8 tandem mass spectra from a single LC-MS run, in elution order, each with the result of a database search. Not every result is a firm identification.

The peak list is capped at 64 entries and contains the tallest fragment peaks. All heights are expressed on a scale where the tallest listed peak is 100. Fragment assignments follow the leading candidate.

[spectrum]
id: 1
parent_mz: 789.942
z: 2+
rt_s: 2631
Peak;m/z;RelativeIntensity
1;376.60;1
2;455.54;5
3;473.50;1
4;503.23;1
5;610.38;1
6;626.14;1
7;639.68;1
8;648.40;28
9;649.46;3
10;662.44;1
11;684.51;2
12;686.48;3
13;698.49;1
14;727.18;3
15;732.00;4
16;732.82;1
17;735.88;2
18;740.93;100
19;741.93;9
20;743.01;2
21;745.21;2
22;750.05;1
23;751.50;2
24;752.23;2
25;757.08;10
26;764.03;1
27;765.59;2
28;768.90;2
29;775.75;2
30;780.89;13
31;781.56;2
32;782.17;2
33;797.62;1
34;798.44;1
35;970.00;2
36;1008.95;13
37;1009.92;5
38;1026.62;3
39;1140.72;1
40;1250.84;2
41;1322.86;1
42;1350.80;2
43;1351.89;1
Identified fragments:
b3-H3PO4	455.54
y4	686.48
precursor-H3PO4^2	740.93
precursor-H2O^2	780.89
y7	1026.62
Top candidate: [TMT6plex]-VGS[Phospho]PRSPVNK[TMT6plex]
Confidence in the match: moderate, 80%
Alternative assignments: [TMT6plex]-VGSPRS[Phospho]PVNK[TMT6plex] (very weak, 5%)
Source protein: Astrotactin-1 (Astn1, Q61137)

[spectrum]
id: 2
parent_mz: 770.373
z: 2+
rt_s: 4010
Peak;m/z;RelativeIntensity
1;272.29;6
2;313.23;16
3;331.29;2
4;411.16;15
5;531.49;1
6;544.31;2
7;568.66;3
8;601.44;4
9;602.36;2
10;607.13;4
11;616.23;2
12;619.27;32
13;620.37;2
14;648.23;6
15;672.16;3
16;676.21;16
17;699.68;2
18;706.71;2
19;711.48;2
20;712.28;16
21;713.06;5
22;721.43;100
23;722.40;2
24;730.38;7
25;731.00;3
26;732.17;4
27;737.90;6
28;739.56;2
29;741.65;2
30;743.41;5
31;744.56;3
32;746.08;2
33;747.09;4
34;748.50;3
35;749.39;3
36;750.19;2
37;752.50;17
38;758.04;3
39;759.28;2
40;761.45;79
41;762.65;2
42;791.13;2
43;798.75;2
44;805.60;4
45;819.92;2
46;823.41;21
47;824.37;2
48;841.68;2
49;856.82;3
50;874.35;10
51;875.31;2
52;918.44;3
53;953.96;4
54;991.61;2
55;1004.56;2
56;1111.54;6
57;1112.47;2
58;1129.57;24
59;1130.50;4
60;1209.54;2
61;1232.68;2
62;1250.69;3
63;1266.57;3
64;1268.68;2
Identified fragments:
y2	272.29
b1	411.16
y5	619.27
y5 isotope	620.37
b4-H2O	648.23
precursor-H3PO4^2	721.43
b6-H3PO4	722.40
precursor-H2O^2	761.45
b7-H3PO4	823.41
b7-H3PO4 isotope	824.37
y8	874.35
y8 isotope	875.31
y11-H2O	1111.54
y11	1129.57
y11 isotope	1130.50
b10-H2O	1250.69
Top candidate: [TMT6plex]-T[Phospho]PGTPGTPSYPR
Confidence in the match: moderate, 75%
Alternative assignments: [TMT6plex]-TPGT[Phospho]PGTPSYPR (very weak, 15%)
Source protein: Microtubule-associated protein 2 (Map2, P20357)

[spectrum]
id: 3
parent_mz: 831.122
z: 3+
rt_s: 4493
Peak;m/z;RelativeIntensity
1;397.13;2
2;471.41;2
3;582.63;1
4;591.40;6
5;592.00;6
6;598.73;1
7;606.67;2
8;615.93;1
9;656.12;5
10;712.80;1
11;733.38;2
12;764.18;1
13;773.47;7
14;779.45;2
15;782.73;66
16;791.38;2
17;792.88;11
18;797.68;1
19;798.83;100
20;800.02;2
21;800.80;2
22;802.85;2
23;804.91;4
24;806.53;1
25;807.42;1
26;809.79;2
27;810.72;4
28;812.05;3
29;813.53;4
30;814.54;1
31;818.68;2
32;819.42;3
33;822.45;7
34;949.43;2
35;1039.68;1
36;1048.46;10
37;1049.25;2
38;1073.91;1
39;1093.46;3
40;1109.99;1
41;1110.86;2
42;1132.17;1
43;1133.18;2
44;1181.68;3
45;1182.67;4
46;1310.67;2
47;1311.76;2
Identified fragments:
y9^2	591.40
b8^2	656.12
precursor-H3PO4^3	798.83
y5	813.53
y5 isotope	814.54
y16^2	1048.46
y9	1181.68
b8	1310.67
b8 isotope	1311.76
Top candidate: [TMT6plex]-S[Phospho]PTAGDK[TMT6plex]DGPTLPSK[TMT6plex]PR
Confidence in the match: strong, 85%
Alternative assignments: [TMT6plex]-SPT[Phospho]AGDK[TMT6plex]DGPTLPSK[TMT6plex]PR (very weak, 5%)
Source protein: Sodium/potassium/calcium exchanger 2 (Slc24a2, Q8BUN9)

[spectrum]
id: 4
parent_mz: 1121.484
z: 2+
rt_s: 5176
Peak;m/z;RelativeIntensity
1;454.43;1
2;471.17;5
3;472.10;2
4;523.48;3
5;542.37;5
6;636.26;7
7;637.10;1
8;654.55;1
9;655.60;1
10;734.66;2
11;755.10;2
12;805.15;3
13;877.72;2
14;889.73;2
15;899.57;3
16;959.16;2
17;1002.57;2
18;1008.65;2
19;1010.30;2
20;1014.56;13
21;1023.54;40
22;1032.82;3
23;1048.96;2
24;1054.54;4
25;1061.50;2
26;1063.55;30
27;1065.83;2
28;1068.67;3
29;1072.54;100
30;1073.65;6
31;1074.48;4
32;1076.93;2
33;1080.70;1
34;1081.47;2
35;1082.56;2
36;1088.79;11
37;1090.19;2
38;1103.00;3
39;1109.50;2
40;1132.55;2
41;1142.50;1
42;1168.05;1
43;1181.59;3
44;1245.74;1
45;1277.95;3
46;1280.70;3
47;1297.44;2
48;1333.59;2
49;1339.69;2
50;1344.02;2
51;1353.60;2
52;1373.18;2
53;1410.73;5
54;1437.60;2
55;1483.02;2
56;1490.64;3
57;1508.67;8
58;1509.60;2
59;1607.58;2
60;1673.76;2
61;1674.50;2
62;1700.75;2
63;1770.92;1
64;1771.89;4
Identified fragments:
b3-H3PO4	523.48
y5	542.37
y8	899.57
y9	1014.56
b7	1061.50
precursor-H3PO4^2	1072.54
y10	1181.59
y13-H3PO4	1410.73
y13-H2O	1490.64
y13	1508.67
y13 isotope	1509.60
b13-H3PO4	1673.76
b12	1700.75
b14-H3PO4	1770.92
Top candidate: [TMT6plex]-HSS[Phospho]LPTES[Phospho]DEDIAPAQR
Confidence in the match: weak, 50%
Alternative assignments: [TMT6plex]-HS[Phospho]SLPTES[Phospho]DEDIAPAQR (weak, 50%)
Source protein: AP-3 complex subunit delta-1 (Ap3d1, O54774)

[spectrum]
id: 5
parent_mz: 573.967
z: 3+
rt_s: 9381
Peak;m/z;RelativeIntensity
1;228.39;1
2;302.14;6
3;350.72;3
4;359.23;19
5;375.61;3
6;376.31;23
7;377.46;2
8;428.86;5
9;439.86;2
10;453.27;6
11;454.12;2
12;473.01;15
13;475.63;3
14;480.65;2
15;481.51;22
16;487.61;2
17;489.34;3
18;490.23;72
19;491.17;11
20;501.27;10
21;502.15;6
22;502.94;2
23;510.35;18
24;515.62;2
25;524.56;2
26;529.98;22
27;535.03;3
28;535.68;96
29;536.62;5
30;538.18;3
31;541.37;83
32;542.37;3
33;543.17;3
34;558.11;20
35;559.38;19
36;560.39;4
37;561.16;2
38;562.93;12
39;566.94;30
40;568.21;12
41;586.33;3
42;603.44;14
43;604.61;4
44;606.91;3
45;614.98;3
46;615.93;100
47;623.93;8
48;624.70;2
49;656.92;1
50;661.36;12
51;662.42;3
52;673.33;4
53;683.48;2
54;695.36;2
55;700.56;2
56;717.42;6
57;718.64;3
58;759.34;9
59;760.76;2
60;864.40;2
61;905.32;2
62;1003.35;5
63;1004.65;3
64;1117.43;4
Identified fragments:
y1-NH3 or y4^2	359.23
y1	376.31
y1 isotope	377.46
b5^2	428.86
b6-H3PO4^2	453.27
y6-NH3^2	473.01
y6^2	481.51
y2	490.23
y2 isotope	491.17
b7-H3PO4^2	510.35
precursor-H3PO4^3	541.37
b7^2	559.38
b8-H3PO4^2	566.94
precursor-H2O^3	568.21
y3	603.44
y3 isotope	604.61
b8-H2O^2	606.91
b8^2	615.93
b9-H3PO4^2	623.93
b4-H3PO4	661.36
b4-H3PO4 isotope	662.42
y4	717.42
b4	759.34
y5	864.40
b6	1003.35
b7	1117.43
Top candidate: [TMT6plex]-QSS[Phospho]FPFNLNK[TMT6plex]
Confidence in the match: weak, 50%
Alternative assignments: [TMT6plex]-QS[Phospho]SFPFNLNK[TMT6plex] (weak, 50%)
Source protein: Serine/threonine-protein phosphatase 2A 56 kDa regulatory subunit (Ppp2r5d, Q7TNL5)

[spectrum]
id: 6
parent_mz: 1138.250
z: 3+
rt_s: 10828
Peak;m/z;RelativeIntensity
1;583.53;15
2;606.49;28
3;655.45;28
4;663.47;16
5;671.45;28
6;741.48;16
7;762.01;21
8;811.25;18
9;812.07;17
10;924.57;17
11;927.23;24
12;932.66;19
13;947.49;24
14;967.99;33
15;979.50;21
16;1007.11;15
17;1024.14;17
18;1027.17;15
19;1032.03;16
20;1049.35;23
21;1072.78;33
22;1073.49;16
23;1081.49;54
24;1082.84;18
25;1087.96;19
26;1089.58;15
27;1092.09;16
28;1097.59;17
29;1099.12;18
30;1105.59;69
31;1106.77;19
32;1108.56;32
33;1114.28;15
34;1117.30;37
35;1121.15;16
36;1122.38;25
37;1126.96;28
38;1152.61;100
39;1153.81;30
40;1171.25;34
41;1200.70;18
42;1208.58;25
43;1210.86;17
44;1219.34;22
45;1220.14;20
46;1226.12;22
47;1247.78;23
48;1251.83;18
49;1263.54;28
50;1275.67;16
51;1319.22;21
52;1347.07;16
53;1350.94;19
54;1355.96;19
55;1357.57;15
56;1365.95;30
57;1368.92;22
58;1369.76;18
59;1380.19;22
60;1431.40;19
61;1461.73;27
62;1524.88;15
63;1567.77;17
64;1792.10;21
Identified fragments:
b4	671.45
y4	741.48
b13^2	811.25
b15^2	932.66
b16^2	967.99
b18-H2O^2	1072.78
b18^2	1081.49
precursor-H3PO4^3	1105.59
y8	1152.61
y8 isotope	1153.81
y9	1251.83
y24-H3PO4^2	1380.19
b25^2 or y11-NH3	1461.73
y14	1792.10
Top candidate: [TMT6plex]-VQVDGSIGRS[Phospho]PTDEIANLVPSVQYSDK[TMT6plex]
Confidence in the match: weak, 55%
Alternative assignments: [TMT6plex]-VQVDGS[Phospho]IGRSPTDEIANLVPSVQYSDK[TMT6plex] (very weak, 20%); [TMT6plex]-VQVDGSIGRSPT[Phospho]DEIANLVPSVQYSDK[TMT6plex] (very weak, 10%)
Source protein: Adenylate cyclase type 9 (Adcy9, P51830)

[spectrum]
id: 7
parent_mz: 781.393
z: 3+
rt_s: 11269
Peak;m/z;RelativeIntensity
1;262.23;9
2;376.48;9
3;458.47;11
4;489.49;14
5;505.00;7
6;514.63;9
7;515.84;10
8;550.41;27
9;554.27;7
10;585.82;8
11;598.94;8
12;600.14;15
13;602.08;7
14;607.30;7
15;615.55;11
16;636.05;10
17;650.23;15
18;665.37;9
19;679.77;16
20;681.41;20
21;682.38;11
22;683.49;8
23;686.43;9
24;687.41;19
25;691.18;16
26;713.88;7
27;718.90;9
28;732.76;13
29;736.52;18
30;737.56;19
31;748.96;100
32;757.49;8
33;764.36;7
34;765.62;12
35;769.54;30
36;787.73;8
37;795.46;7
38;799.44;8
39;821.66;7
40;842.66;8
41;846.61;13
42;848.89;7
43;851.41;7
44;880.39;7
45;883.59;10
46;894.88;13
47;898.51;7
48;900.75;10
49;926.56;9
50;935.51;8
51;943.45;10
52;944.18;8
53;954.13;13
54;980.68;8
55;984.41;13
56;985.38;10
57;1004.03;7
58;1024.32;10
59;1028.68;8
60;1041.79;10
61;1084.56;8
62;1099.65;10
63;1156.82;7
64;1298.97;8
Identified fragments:
y2	262.23
y5-NH3	554.27
b11^2	607.30
b12^2	636.05
y14-H3PO4^2	665.37
b13^2	679.77
b14-H2O^2	713.88
precursor-H3PO4^3	748.96
y7-H2O	880.39
y7	898.51
b18^2	984.41
b8	1028.68
b20^2	1084.56
b9	1099.65
b10	1156.82
Top candidate: [TMT6plex]-SGSIVELLAGGGSSC[Carbamidomethyl]S[Phospho]PVLSR
Confidence in the match: moderate, 70%
Alternative assignments: [TMT6plex]-SGSIVELLAGGGSSC[Carbamidomethyl]SPVLS[Phospho]R (very weak, 10%); [TMT6plex]-SGSIVELLAGGGSS[Phospho]C[Carbamidomethyl]SPVLSR (very weak, 5%)
Source protein: Huntingtin (Htt, P42859)

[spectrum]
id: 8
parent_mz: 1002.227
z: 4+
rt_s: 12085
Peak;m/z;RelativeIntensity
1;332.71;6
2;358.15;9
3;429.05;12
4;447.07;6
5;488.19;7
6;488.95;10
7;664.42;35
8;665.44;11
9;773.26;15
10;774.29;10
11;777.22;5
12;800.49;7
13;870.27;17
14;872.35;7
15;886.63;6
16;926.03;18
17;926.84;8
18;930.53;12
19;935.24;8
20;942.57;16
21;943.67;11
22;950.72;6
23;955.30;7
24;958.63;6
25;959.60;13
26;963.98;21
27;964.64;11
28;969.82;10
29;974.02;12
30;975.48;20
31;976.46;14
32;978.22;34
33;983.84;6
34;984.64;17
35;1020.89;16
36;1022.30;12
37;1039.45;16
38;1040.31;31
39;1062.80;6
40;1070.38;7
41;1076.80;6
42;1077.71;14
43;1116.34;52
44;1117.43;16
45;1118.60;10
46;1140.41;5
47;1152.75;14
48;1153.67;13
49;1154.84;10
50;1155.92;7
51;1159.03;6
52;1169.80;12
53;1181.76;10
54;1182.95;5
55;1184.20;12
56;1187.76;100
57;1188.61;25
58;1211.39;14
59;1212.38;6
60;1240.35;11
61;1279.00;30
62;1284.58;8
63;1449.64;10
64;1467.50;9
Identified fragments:
y6^2	332.71
b3-H2O	358.15
b4-H2O	429.05
b4	447.07
y9^2	488.19
y6	664.42
y6 isotope	665.44
b7	777.22
y22^3	870.27
b8-H2O	872.35
y23^3	926.03
b15-H3PO4^2	935.24
y17^2	942.57
y9	975.48
y9 isotope	976.46
precursor-H3PO4^4	978.22
y19^2	1020.89
b25-H3PO4^2 or a13	1467.50
Top candidate: [Acetyl]-MDSASQDINLNS[Phospho]PNK[TMT6plex]GVLSDFMTDVPVDPGVVHR
Confidence in the match: strong, 85%
Alternative assignments: other (very weak, 15%)
Source protein: Tumor protein D54 (Tpd52l2, Q9CYZ2)

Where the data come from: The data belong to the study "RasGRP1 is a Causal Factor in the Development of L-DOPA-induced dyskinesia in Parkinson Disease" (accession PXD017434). This sample is of Mus musculus origin. The study asks how striatal RasGRP1 contributes to L-DOPA-induced dyskinesia in a 6-hydroxydopamine lesioned mouse model of Parkinson disease. Striatum from wild type and RasGRP1 knockout mice treated with L-DOPA was analysed by TMT-labelled phosphoproteomics, with both genotypes multiplexed in each plex. Sample details: material: striatum; treatment: L-DOPA; extract: phosphopeptide enrichment (Fe-NTA). Protease used: trypsin. These are CID spectra acquired on Orbitrap Fusion. Expect fragment mass errors of up to 0.5 m/z.